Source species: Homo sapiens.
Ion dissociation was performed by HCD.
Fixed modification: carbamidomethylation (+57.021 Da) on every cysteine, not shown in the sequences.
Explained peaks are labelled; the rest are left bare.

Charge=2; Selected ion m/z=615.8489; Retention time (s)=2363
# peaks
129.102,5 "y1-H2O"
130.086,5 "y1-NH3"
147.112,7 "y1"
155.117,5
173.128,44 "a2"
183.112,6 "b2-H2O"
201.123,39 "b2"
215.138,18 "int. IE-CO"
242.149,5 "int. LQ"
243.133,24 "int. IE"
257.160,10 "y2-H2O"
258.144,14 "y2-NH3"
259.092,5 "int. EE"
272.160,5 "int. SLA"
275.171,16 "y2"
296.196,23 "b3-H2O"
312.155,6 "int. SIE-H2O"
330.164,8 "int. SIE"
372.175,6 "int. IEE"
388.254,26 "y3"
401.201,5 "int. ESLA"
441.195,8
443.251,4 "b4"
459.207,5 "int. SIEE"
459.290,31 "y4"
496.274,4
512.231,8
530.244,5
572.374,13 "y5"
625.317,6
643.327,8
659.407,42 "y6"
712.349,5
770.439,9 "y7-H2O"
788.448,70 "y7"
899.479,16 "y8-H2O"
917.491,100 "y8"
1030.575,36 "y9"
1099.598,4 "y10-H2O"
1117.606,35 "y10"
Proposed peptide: LSIEESLALQK - confident, 99%
Mods: none
Molecular formula: C54H95N13O19
Calculated mass: 1229.6867 Da
Intensity explained: 93%
Source protein: DNA-directed RNA polymerase II subunit GRINL1A (POLR2M, P0CAP2)
Protein positions: 304-314
Protein's organism: Homo sapiens
Measured neutral mass: 1229.683 Da
Order not shown by the fragments: none